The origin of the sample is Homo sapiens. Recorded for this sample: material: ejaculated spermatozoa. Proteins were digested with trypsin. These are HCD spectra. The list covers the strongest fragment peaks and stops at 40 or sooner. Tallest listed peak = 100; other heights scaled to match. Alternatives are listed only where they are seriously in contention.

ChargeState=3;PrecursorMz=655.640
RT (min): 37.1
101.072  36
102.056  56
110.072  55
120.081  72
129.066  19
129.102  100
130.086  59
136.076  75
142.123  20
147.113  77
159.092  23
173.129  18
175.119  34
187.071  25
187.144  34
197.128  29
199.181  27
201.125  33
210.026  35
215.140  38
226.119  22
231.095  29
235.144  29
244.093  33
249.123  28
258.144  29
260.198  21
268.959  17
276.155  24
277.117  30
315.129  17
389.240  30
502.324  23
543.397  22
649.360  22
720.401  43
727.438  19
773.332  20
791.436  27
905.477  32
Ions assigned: y(1) at 147.11 | y(2) at 276.16 | y(3) at 389.24 | y(4) at 502.32 | y(5) at 649.36 | y(6) at 720.40 | y(7) at 791.44 | y(8) at 905.48 | b(2) at 215.14 | b(7) at 773.33 | y(1)-18 at 129.10 | y(1)-17 at 130.09 | y(2)-18 at 258.14 | y(7)-64 at 727.44 | b(2)-18 at 197.13 | a(2) at 187.14 | int. GEQ at 315.13 | Imm-Q at 101.07 | Imm-E at 102.06
Matches:
- LTEGEQDEASNAAM[+15.9949]LLEK, very high
Mods: oxidation on M14 | Molecular formula: C80H133N21O34S | Calculated mass: 1963.9045 Da | Bond coverage: 10 of 17 | Protein match: Cilia- and flagella-associated protein 91 (CFAP91, Q7Z4T9) | Location: 742-759 | Observed mass: 1963.898 Da | Residues whose order the peaks leave open: L1-T2, E3-D7, E8-S10